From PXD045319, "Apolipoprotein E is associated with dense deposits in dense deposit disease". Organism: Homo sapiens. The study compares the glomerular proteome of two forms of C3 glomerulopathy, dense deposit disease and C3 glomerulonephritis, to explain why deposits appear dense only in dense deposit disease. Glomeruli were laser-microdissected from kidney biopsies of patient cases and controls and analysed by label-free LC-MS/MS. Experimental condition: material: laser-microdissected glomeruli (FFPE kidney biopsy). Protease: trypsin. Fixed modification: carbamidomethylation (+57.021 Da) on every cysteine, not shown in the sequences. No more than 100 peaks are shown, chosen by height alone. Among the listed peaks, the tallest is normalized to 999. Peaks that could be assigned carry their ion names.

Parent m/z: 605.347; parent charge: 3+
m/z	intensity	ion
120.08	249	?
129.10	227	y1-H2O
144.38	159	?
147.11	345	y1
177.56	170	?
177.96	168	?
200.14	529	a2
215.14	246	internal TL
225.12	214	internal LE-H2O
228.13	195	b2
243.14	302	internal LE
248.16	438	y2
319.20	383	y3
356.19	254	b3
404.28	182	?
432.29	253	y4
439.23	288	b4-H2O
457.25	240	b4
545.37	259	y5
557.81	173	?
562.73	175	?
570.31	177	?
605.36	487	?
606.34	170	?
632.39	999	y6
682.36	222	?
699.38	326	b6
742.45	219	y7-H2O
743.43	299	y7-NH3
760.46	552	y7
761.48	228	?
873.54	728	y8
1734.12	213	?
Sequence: NLQTLEIELQSLLATK 0.99
PTMs: none | Formula: C80H140N20O27 | Explained intensity: 72% | Backbone bonds with an ion: 12 of 15 | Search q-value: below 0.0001 | Measured neutral mass: 1813.019 Da | Residues whose order the peaks leave open: N1-L2, L5-E6, I7-E8